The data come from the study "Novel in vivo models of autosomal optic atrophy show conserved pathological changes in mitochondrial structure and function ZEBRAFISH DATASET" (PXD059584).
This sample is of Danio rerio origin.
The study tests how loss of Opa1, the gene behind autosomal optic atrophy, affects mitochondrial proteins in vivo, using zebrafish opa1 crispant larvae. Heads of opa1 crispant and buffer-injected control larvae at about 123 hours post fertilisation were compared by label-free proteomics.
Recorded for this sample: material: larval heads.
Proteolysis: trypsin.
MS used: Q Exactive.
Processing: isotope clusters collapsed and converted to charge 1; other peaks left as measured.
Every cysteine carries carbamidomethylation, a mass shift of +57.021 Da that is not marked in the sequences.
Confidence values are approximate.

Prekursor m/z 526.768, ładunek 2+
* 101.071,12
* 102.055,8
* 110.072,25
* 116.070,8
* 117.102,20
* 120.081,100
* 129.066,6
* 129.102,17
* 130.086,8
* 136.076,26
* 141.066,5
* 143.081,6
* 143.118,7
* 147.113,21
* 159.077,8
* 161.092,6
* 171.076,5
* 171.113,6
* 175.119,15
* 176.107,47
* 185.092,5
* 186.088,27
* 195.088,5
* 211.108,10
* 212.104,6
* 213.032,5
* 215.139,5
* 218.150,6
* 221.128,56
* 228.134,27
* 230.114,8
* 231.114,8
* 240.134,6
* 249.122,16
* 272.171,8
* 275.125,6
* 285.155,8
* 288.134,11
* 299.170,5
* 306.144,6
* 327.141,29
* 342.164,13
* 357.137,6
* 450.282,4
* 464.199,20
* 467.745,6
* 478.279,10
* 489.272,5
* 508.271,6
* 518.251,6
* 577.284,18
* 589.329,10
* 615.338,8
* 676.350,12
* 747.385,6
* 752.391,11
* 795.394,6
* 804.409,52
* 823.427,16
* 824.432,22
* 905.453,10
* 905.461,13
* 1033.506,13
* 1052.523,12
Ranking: {"FTGAVLHHGN": "very strong"}
Calculated mass: 1051.5199 Da
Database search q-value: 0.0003
Observed mass: 1051.521 Da
Order not shown by the fragments: H8-N10
Fragment assignments:
101.071 int(GA-CO)
110.072 imm(H)
120.081 imm(F)
129.066 int(GA)
141.066 int(TG-H2O)
143.118 int(AV-CO)
159.077 int(TG)
171.113 int(AV)
195.088 int(HG)
212.104 int(TGA-H2O)
221.128 a2
228.134 int(GAV)
230.114 int(TGA)
231.114 b2-H2O
249.122 b2
275.125 int(HH)
288.134 b3-H2O
306.144 b3
327.141 y3
464.199 y4
518.251 precursor-NH3²⁺
577.284 y5
589.329 b6
676.350 y6
747.385 y7
804.409 y8
905.461 y9
1052.523 precursor